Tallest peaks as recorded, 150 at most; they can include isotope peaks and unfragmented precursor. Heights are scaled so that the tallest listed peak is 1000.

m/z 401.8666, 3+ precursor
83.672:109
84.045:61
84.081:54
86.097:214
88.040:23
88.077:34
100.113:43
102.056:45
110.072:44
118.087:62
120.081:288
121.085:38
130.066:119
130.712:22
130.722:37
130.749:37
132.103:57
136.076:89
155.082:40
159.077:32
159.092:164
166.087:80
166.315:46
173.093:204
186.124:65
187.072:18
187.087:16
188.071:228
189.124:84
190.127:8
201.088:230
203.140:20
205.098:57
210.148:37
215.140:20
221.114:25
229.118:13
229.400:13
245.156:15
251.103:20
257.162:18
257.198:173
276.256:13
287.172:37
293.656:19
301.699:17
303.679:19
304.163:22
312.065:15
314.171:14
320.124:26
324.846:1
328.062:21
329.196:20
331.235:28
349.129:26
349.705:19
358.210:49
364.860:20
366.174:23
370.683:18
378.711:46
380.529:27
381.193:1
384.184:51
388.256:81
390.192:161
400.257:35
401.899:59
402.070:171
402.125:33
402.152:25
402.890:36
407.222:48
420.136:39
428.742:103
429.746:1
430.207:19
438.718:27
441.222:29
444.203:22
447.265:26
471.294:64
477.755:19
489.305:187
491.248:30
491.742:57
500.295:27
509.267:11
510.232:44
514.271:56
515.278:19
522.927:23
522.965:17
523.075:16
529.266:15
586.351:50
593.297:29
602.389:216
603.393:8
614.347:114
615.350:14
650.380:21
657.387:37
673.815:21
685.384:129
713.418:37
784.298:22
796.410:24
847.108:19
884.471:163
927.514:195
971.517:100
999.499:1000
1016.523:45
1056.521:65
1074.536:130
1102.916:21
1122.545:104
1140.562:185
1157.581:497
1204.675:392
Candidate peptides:
* GESRRVAQDW (prob. 99%)
Theoretical neutral mass: 1202.5792 Da; Mass error: -1.0 ppm; Matched intensity: 22%; Bonds covered: 7 of 9; From protein: MICOS complex subunit MIC60 (IMMT, Q16891); Location: 715-724; Precursor neutral mass: 1202.578 Da; Order taken from the database: G1-E2, S3-R4
Ion assignments: immonium E-H2O at 84.045, immonium D at 88.040, immonium E at 102.056, a2 at 159.077, immonium W at 159.092, b2 at 187.072, y1-H2O at 187.087, y1 at 205.098, b5++ at 293.656, y2 at 320.124, b7++ at 378.711, b4 at 430.207, b9-H2O++ at 491.248, b9-NH3++ at 491.742, y8++ at 509.267, b6 at 685.384, b8 at 884.471, b9 at 999.499

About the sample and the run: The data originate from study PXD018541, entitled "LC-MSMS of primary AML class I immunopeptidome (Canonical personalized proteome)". Sample: Homo sapiens. The sample: material: xenograft tumor from NSG mouse; clinical group: acute myeloid leukemia; extract: MHC class I peptides. Take into account that no protease digestion was applied to these peptides. Spectra from Q Exactive HF.